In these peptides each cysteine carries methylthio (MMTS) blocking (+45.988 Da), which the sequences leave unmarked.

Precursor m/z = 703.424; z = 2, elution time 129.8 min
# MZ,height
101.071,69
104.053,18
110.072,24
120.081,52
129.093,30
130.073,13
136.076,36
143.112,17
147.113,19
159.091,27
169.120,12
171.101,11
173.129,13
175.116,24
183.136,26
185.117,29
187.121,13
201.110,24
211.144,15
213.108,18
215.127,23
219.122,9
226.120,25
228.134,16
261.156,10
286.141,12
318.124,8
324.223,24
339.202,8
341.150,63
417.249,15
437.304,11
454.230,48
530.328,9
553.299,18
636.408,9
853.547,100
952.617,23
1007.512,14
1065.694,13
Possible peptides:
#1 DPQLVPILIQAAK, probability 99%
Modifications: none; Explained intensity: 42%; Backbone bonds with an ion: 6 of 12; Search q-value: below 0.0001; Taxon: Gallus gallus; Order not fixed by the main ion series: D1-Q3, P6-L8, Q10-A12
Peak identities: [(147.113, "y_1"), (417.249, "y_4"), (530.328, "y_5"), (853.547, "y_8"), (952.617, "y_9"), (1065.694, "y_10"), (341.150, "b_3"), (454.230, "b_4"), (553.299, "b_5"), (339.202, "int. PQL"), (636.408, "int. PILIQA"), (101.071, "Q immonium")]

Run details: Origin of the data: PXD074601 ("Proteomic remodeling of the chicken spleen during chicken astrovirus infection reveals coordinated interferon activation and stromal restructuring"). The sample analysed here came from Gallus gallus. Sample conditions: strain: specific-pathogen-free White Leghorn; material: spleen; time: 4 days post-infection. The digest was prepared with trypsin. Recorded on Q Exactive.